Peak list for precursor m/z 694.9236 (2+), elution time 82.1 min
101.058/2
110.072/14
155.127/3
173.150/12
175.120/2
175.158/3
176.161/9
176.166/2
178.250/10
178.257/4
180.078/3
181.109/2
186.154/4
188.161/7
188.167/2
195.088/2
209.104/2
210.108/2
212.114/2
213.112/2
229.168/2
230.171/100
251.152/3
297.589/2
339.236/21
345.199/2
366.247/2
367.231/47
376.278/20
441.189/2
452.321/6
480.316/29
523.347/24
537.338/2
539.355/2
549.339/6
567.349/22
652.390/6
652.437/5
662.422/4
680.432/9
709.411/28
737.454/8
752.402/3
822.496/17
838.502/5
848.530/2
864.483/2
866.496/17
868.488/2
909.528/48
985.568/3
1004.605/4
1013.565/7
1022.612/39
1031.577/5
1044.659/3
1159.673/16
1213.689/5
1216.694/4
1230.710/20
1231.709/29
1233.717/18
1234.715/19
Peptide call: (tmt)-HLSLGEFK(tmt)
Reliability: 99%
Other possibilities: none found
Calculated mass: 1387.8229 Da | Precursor mass error: +7.0 ppm | Protein: Chromosomal replication initiator protein DnaA (dnaA, B8FXW6) | Taxon: Desulfitobacterium hafniense | Measured neutral mass: 1387.833 Da | Specificity: one end was not made by the enzyme | Order not fixed by the main ion series: none
Peak annotations:
  230.171 cleaved tag
  909.528 y6
  367.231 b1
  1022.612 y7
  480.316 b2
  709.411 y4
  523.347 y2
  567.349 b3
  339.236 a1
  376.278 y1
  822.496 y5
  866.496 b6
  110.072 Imm-H
  680.432 b4
  737.454 b5
  1013.565 b7
  549.339 b3-H2O
  652.390 y3
  452.321 a2
  838.502 a6
  652.437 a4
  662.422 b4-H2O
  1004.605 y7-H2O
  985.568 a7
  539.355 a3

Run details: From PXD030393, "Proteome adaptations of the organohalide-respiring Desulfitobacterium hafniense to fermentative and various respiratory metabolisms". Species of origin: Desulfitobacterium hafniense DCB-2. Sample conditions: strain: DCB-2; material: cells; extract: OFF-Gel peptide fraction; fraction: 09. Digest: trypsin. Fragmentation: HCD; instrument: Orbitrap Fusion Lumos.